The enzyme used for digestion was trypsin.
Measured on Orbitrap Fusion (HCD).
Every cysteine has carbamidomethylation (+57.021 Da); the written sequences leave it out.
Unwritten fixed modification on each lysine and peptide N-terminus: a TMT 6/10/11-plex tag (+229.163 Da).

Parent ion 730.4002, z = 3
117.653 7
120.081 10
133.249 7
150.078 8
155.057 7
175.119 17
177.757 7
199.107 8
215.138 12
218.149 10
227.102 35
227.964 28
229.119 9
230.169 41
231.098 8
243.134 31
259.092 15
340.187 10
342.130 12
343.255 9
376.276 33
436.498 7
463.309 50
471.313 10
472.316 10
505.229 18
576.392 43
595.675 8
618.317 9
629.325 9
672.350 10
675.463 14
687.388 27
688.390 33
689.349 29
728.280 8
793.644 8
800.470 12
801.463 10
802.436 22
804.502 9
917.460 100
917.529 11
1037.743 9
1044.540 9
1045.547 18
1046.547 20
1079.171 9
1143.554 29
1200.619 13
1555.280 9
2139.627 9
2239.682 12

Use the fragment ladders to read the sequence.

Precursor (3+) at m/z 730.4002: neutral mass 2188.179 Da.

From the C-terminus, the y series, with water plus one proton (19.018) as its origin:
y1 376.276: +357.258 = K(+229.16)
y2 463.309: +87.033 = S
y3 576.392: +113.083 = L/I
y4 675.463: +99.071 = V
y5 804.502: +129.039 = E
The gap from the last y ion to the whole peptide (MH+) is 1384.68, which corresponds to a gap of unknown composition

Reading the b ions from the N-terminus, with a proton (1.007) as the start:
b2 505.229: +504.222 = perhaps C(+57.02) + D, after taking off the terminal +229.16 (order unknown)
b3 618.317: +113.088 = L/I
b4 689.349: +71.032 = A
b5 802.436: +113.087 = L/I
b6 917.460: +115.024 = D
b8 1143.554: +226.094 = perhaps E + P (order unknown)

b 1143.554 plus y 804.502 differs from the neutral mass plus two protons by 242.14 = perhaps E + L/I (order unknown)

Together the steps give [gap 504.222]LALD[gap 226.094][gap 242.14]EVLSK, with each open stretch written as its mass. L = Leu or Ile.

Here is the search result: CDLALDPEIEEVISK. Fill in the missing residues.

The gap of 504.222 is (tmt)-C(cam)D, calculated 504.221.
The gap of 226.094 is PE, calculated 226.095.
The gap of 242.14 is IE, calculated 242.127.
The whole peptide comes to 2188.170 Da, against 2188.179 measured.

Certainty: 0.99
Fragment matches:
- 230.169: tag ion
- 340.187: PEI internal
- 342.130: DPE internal
- 376.276: y1
- 463.309: y2
- 505.229: b2
- 576.392: y3
- 618.317: b3
- 675.463: y4
- 689.349: b4
- 802.436: b5
- 804.502: y5
- 917.460: b6
- 1143.554: b8